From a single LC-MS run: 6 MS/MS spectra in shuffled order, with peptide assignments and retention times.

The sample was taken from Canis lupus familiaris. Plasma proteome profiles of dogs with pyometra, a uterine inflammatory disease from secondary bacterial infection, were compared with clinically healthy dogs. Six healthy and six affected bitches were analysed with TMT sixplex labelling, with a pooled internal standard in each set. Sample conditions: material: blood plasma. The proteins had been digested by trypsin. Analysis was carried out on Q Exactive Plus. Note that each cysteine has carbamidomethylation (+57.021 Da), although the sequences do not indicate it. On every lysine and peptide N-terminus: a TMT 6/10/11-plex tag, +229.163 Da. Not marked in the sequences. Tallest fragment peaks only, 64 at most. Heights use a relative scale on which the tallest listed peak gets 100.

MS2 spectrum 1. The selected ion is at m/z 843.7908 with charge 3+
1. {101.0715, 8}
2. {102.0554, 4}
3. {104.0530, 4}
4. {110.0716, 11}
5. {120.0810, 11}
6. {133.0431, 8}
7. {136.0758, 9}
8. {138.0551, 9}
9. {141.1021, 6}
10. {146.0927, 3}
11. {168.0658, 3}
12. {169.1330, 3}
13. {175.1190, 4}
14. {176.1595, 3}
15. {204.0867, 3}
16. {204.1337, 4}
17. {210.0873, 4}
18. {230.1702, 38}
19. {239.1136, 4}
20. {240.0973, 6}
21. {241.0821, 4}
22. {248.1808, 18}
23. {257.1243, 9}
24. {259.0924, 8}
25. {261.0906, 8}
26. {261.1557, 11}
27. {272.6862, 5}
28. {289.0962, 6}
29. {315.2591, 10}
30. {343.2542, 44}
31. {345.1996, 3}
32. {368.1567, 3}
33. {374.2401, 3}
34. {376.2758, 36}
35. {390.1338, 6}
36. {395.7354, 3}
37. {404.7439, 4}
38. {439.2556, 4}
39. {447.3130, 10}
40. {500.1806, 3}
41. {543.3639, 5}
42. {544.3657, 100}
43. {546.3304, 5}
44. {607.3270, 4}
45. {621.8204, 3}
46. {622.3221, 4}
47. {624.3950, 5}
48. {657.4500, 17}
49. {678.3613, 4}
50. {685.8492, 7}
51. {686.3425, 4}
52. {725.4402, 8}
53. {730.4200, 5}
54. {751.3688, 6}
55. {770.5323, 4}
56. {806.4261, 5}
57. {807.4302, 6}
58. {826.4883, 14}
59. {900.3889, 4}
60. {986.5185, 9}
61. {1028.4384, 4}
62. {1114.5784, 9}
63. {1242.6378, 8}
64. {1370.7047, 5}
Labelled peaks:
376.2758,y1 +K
447.3130,y2 +A
544.3657,y3 +P
272.6862,y3(2+)
657.4500,y4 +L
770.5323,y5 +L
343.2542,b1 +L
624.3950,b4 +PPS
725.4402,b5 +T
826.4883,b6 +T
986.5185,b7 +C
1114.5784,b8 +Q
1242.6378,b9 +Q
1370.7047,b10 +Q
315.2591,a1
241.0821,int(EE-H2O)
257.1243,int(QQ)
259.0924,int(EE)
261.0906,int(ME)
289.0962,int(CQ)
390.1338,int(MEE)
101.0715,Imm-Q
102.0554,Imm-E
104.0530,Imm-M
133.0431,Imm-C(cam)
230.1702,whole tag
Best match: LPPSTTCQQQMEELLPAK, very high
Eluted at 95.3 min

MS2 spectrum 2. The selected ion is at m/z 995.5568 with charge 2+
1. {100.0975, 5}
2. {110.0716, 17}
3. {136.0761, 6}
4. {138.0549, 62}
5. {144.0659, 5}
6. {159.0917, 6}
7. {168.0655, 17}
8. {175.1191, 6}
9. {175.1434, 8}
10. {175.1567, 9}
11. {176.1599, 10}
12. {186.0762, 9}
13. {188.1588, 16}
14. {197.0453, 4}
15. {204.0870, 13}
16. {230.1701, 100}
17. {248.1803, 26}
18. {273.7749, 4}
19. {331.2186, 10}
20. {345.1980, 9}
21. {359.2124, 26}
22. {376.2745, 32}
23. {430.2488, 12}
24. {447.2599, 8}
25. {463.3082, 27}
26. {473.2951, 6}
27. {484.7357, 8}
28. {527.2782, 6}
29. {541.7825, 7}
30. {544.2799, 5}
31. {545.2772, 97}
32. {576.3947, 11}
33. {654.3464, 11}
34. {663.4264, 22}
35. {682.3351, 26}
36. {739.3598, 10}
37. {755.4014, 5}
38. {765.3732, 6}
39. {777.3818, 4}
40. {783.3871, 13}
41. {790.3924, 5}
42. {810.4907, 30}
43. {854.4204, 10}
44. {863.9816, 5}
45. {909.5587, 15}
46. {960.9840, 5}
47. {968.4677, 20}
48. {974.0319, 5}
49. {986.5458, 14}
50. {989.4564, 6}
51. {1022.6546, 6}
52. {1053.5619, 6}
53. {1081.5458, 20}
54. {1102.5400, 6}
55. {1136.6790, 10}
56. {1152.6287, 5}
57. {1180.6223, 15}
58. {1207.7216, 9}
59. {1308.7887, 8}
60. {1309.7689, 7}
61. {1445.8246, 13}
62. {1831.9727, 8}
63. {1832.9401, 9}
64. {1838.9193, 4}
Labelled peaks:
376.2745,y1 +K
463.3082,y2 +S
576.3947,y3 +L
663.4264,y4 +S
810.4907,y5 +F
909.5587,y6 +V
1022.6546,y7 +L
1136.6790,y8 +N
1207.7216,y9 +A
1308.7887,y10 +T
1445.8246,y11 +H
359.2124,b1 +E
430.2488,b2 +A
545.2772,b3 +D
682.3351,b4 +H
783.3871,b5 +T
854.4204,b6 +A
968.4677,b7 +N
484.7357,b7(2+)
1081.5458,b8 +L
1180.6223,b9 +V
765.3732,b5-H2O
755.4014,b12-H2O(2+)
331.2186,a1
1152.6287,a9
986.5458,prec-H2O(2+)
447.2599,int(LVFS)
110.0716,Imm-H
230.1701,whole tag
Best match: EADHTANLVFSLSK, very high
Eluted at 87.5 min

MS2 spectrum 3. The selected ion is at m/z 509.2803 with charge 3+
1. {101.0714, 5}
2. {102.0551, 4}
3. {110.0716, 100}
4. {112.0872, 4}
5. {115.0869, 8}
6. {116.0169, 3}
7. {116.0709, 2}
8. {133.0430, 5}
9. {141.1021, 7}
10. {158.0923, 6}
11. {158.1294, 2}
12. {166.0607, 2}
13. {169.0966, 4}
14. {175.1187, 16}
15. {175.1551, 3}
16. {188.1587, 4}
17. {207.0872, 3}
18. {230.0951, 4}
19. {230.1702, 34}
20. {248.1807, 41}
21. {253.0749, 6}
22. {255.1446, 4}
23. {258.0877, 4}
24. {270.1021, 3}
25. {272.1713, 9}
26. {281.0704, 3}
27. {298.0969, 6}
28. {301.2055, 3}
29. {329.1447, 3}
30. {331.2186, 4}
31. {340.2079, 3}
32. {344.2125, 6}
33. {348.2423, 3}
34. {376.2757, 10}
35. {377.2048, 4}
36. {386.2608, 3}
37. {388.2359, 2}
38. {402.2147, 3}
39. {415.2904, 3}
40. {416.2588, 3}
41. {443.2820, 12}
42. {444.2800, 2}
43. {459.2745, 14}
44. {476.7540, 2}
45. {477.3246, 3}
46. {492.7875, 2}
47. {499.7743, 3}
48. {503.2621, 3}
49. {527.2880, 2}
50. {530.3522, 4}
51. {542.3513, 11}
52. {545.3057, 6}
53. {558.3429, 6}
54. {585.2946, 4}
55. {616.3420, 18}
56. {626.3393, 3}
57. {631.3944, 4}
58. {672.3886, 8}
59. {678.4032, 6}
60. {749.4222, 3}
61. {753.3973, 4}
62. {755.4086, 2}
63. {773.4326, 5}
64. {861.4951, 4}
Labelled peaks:
175.1187,y1 +R
416.2588,y3 +QL
545.3057,y4 +E
616.3420,y5 +A
753.3973,y6 +H
377.2048,y6(2+)
331.2186,b1 +T
459.2745,b2 +Q
558.3429,b3 +V
672.3886,b4 +N
773.4326,b5 +T
158.0923,y1-NH3
527.2880,y4-H2O
530.3522,a3
329.1447,int(AEQ)
101.0714,Imm-Q
102.0551,Imm-E
110.0716,Imm-H
112.0872,Imm-R-NH3
230.1702,whole tag
Best match: TQVNTHAEQLR, very high
Eluted at 50.0 min

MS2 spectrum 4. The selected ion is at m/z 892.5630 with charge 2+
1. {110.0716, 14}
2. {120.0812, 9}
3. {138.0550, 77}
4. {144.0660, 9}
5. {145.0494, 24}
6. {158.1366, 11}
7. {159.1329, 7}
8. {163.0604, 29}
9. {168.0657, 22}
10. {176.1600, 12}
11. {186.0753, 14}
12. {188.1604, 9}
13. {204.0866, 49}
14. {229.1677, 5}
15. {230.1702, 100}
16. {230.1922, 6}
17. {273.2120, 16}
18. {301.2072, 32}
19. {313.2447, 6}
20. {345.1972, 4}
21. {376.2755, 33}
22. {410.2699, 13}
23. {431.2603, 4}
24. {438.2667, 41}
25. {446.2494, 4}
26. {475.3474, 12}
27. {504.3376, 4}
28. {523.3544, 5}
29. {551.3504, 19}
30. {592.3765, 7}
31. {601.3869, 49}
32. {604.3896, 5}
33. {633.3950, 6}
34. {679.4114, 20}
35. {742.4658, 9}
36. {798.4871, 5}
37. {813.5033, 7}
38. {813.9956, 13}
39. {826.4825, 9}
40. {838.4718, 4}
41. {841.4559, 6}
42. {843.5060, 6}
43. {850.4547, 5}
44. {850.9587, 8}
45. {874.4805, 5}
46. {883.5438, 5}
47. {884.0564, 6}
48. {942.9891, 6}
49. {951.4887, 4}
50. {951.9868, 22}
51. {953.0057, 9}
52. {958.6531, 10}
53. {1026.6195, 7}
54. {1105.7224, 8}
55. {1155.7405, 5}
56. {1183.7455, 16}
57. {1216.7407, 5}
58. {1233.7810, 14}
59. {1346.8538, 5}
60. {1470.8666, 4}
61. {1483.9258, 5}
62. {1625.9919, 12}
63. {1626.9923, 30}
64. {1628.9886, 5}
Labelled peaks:
376.2755,y1 +K
504.3376,y2 +Q
601.3869,y3 +P
958.6531,y4 +K
1105.7224,y5 +F
1233.7810,y6 +Q
1346.8538,y7 +I
1483.9258,y8 +H
742.4658,y8(2+)
301.2072,b1 +A
438.2667,b2 +H
551.3504,b3 +I
679.4114,b4 +Q
826.4825,b5 +F
1183.7455,b6 +K
592.3765,b6(2+)
1216.7407,y6-NH3
273.2120,a1
410.2699,a2
523.3544,a3
798.4871,a5
1155.7405,a6
884.0564,prec-NH3(2+)
633.3950,int(QFK)
110.0716,Imm-H
120.0812,Imm-F
230.1702,whole tag
Best match: AHIQFKPQK, very high
Eluted at 64.6 min

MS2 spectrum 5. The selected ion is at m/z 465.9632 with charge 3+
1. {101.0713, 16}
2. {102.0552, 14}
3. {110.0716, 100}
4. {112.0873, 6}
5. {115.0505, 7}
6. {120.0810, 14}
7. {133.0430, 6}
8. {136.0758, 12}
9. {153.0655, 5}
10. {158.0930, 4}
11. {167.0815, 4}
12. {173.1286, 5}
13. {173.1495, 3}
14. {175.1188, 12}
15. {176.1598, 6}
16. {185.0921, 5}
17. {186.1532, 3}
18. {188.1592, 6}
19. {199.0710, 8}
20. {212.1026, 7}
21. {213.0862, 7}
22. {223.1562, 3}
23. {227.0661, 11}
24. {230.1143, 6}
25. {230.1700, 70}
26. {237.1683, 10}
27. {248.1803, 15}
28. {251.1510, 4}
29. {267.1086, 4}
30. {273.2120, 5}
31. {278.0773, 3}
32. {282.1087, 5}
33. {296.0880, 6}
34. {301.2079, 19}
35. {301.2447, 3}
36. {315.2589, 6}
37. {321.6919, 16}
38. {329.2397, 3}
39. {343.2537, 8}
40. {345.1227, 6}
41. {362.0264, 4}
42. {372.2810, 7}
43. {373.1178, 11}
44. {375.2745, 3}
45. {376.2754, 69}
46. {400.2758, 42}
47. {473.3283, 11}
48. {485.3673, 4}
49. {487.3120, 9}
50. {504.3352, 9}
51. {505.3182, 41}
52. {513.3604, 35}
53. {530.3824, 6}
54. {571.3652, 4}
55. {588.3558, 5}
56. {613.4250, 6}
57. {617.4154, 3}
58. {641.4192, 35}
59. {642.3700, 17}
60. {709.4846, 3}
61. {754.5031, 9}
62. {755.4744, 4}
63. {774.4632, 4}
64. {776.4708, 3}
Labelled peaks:
376.2754,y1 +K
505.3182,y2 +E
321.6919,y3(2+) +H
301.2079,b1 +A
400.2758,b2 +V
513.3604,b3 +L
641.4192,b4 +Q
754.5031,b5 +L
487.3120,y2-H2O
273.2120,a1
372.2810,a2
485.3673,a3
613.4250,a4
223.1562,int(LH-CO)
251.1510,int(LH)
267.1086,int(HE)
101.0713,Imm-Q
102.0552,Imm-E
110.0716,Imm-H
230.1700,whole tag
Best match: AVLQLHEK, very high
Eluted at 67.6 min

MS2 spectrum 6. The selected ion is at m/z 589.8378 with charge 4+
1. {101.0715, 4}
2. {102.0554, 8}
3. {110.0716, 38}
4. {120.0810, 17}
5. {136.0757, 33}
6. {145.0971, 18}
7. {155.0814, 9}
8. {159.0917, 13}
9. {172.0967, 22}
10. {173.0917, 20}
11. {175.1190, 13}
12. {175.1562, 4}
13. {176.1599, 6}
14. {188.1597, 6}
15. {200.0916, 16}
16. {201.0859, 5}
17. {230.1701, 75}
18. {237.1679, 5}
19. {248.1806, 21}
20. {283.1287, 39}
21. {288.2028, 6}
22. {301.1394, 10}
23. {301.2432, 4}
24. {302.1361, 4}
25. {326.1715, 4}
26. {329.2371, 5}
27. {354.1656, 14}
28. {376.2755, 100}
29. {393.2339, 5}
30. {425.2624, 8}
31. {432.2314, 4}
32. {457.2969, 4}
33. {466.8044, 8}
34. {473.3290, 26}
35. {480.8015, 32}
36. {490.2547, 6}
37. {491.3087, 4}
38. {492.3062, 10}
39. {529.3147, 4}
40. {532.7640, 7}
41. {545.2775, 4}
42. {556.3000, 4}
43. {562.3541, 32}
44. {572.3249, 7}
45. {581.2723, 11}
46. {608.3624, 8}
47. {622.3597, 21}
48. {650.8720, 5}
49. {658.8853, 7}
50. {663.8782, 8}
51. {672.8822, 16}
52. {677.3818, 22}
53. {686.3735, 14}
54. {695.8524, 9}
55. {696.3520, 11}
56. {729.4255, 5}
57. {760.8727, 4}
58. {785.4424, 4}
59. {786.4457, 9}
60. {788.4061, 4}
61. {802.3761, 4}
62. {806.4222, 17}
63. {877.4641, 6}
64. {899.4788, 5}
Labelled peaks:
175.1190,y1 +R
288.2028,y2 +L
425.2624,y3 +H
572.3249,y4 +F
686.3735,y5 +N
785.4424,y6 +V
899.4788,y7 +N
490.2547,b2 +ME
480.8015,b4(2+) +LK
622.3597,b7(2+) +PGE
672.8822,b8(2+) +T
729.4255,b9(2+) +L
786.4457,b10(2+) +N
663.8782,b8-H2O(2+)
102.0554,Imm-E
110.0716,Imm-H
120.0810,Imm-F
230.1701,whole tag
Best match: MELKPGETLNVNFHLR, very high
Eluted at 90.9 min